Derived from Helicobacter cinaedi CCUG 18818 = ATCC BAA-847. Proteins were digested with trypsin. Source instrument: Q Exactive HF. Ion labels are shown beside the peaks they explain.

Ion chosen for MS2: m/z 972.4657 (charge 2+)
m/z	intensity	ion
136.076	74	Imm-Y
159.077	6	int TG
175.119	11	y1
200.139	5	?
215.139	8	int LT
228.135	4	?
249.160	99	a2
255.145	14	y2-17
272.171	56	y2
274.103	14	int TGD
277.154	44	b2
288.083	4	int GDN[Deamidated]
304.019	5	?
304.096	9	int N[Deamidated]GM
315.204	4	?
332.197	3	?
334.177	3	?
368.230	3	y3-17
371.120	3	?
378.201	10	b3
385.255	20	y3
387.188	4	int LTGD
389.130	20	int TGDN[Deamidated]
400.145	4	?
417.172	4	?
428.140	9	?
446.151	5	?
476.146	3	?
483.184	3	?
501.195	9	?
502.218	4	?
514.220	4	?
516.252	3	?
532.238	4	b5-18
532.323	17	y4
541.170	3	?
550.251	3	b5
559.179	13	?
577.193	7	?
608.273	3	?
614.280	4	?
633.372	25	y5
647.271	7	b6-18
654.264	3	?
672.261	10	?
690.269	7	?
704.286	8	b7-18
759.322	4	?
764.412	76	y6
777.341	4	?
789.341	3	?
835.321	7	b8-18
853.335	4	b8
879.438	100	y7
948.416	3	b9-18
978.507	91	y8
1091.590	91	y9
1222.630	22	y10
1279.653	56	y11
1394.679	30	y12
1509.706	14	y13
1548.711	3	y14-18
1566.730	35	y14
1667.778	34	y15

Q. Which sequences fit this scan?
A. YLTGDN[Deamidated]GMLVDMTFLPR (confident, 99%)

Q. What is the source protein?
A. DUF6815 domain-containing protein (HCBAA847_0066, A0AAI8MKN8), residues 226 to 242 (shared; other genes: 1).